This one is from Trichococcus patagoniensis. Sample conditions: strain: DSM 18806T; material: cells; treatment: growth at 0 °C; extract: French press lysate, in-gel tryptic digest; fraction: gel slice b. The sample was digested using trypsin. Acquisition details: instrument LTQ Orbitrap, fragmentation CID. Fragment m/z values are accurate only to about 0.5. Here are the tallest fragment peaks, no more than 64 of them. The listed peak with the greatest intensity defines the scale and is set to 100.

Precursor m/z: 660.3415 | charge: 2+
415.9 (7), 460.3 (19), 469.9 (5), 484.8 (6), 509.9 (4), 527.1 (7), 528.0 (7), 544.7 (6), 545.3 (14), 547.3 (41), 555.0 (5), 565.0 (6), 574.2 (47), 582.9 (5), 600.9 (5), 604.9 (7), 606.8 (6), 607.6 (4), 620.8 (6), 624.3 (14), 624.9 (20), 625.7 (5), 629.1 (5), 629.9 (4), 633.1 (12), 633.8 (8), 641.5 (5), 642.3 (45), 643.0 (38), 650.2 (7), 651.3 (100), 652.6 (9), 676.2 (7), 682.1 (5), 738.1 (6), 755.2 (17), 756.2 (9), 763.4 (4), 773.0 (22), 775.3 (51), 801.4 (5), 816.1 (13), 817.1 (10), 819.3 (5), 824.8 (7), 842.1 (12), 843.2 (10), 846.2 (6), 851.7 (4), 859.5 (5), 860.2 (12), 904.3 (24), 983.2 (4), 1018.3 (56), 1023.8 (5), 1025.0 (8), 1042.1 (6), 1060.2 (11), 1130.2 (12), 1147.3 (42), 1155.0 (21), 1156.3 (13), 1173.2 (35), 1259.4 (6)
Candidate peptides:
1. ATENEDLSSLIK (confidence 0.99)
Monoisotopic mass: 1318.6616 Da
Explained intensity: 57%
Bonds covered: 9 of 11
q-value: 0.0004
Protein: ATP synthase subunit alpha (atpA, A0A2T5IN56)
Organism: Trichococcus patagoniensis
Precursor neutral mass: 1318.668 Da
Stretches of unproven order: D6-L7, S9-L10
Peak labels:
m/z 415.9: b4
m/z 460.3: y4
m/z 527.1: b5-H2O
m/z 528.0: b5-NH3
m/z 547.3: y5
m/z 574.2: y10++
m/z 624.9: y11++
m/z 651.3: prec-H2O++
m/z 755.2: b7-H2O
m/z 773.0: b7
m/z 775.3: y7
m/z 842.1: b8-H2O
m/z 860.2: b8
m/z 904.3: y8
m/z 1018.3: y9
m/z 1060.2: b10
m/z 1147.3: y10
m/z 1173.2: b11